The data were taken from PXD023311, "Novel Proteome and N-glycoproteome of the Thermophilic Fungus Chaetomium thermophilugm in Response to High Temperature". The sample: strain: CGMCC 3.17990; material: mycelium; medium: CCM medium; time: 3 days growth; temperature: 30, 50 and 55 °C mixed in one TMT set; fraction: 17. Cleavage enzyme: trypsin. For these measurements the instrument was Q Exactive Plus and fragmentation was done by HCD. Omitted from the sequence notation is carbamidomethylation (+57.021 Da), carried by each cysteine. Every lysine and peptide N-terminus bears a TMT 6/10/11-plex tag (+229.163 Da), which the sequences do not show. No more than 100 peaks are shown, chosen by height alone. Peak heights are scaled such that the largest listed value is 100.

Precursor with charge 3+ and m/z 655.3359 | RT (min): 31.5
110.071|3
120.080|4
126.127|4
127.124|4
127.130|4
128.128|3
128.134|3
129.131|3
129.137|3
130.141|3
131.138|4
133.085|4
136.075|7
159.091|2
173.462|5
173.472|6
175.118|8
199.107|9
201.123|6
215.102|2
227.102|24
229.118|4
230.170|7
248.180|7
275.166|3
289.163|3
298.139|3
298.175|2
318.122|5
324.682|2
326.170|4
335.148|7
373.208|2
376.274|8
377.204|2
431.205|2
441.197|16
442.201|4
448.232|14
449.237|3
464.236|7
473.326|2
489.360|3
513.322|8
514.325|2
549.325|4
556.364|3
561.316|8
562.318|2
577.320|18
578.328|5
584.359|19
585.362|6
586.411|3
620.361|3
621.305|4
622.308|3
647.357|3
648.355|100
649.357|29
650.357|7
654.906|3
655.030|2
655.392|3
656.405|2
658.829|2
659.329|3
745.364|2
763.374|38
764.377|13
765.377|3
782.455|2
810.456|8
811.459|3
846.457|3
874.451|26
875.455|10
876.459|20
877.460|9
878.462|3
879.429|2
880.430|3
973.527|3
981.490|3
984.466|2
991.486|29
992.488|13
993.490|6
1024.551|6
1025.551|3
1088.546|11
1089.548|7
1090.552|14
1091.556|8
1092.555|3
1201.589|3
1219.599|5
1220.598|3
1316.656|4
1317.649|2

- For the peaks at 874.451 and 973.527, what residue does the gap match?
  The distance between the peaks is 99.076, which fits the residue mass of valine (V), 99.068.

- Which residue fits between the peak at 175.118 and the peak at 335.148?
  It works out to 160.030, which fits cysteine (C) with carbamidomethylation (residue mass 160.031).

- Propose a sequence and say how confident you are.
  M[Oxidation]SLAPEVDLDSLICR (almost certain)

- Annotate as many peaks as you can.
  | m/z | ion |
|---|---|
| 175.118 | y_1 +R |
| 335.148 | y_2 +C |
| 448.232 | y_3 +I |
| 561.316 | y_4 +L |
| 763.374 | y_6 +DS |
| 876.459 | y_7 +L |
| 991.486 | y_8 +D |
| 1090.552 | y_9 +V |
| 1219.599 | y_10 +E |
| 658.829 | y_11^2+ +P |
| 377.204 | b_1 +M[Oxidation] |
| 464.236 | b_2 +S |
| 577.320 | b_3 +L |
| 648.355 | b_4 +A |
| 874.451 | b_6 +PE |
| 973.527 | b_7 +V |
| 1088.546 | b_8 +D |
| 1316.656 | b_10 +LD |
| 318.122 | y_2-NH3 |
| 431.205 | y_3-NH3 |
| 745.364 | y_6-H2O |
| 1201.589 | y_10-H2O |
| 513.322 | b_3-CH4SO |
| 584.359 | b_4-CH4SO |
| 810.456 | b_6-CH4SO |
| 1024.551 | b_8-CH4SO |
| 549.325 | a_3 |
| 620.361 | a_4 |
| 846.457 | a_6 |
| 199.107 | internal-PE-CO |
| 201.123 | internal-SL |
| 215.102 | internal-VD |
| 227.102 | internal-PE |
| 229.118 | internal-EV |
| 298.139 | internal-APE |
| 326.170 | internal-PEV |
| 441.197 | internal-PEVD |
| 230.170 | tag ion |
| 126.127 | tag reporter |
| 127.124 | tag reporter |
| 127.130 | tag reporter |
| 128.128 | tag reporter |
| 128.134 | tag reporter |
| 129.131 | tag reporter |
| 129.137 | tag reporter |
| 130.141 | tag reporter |
| 131.138 | tag reporter |
| 442.201 | internal-PEVD isotope |
| 449.237 | y_3 isotope |
| 514.325 | b_3-CH4SO isotope |
| 562.318 | y_4 isotope |
| 578.328 | b_3 isotope |
| 585.362 | b_4-CH4SO isotope |
| 649.357 | b_4 isotope |
| 650.357 | b_4 2nd isotope |
| 659.329 | y_11^2+ isotope |
| 764.377 | y_6 isotope |
| 765.377 | y_6 2nd isotope |
| 811.459 | b_6-CH4SO isotope |
| 875.455 | b_6 isotope |
| 877.460 | y_7 isotope |
| 878.462 | y_7 2nd isotope |
| 992.488 | y_8 isotope |
| 993.490 | y_8 2nd isotope |
| 1025.551 | b_8-CH4SO isotope |
| 1089.548 | b_8 isotope |
| 1091.556 | y_9 isotope |
| 1092.555 | y_9 2nd isotope |
| 1220.598 | y_10 isotope |
| 1317.649 | b_10 isotope |

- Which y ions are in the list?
  y1, y2, y3, y4, y6, y7, y8, y9, y10 and y11.

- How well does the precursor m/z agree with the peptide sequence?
  Calc. m/z 655.3392, error -5.0 ppm.

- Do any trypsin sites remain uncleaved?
  Missed cleavages: none.

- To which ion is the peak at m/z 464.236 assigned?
  The identity of the m/z 464.236 peak is b_2: the first 2 residues (MS), charge 1+.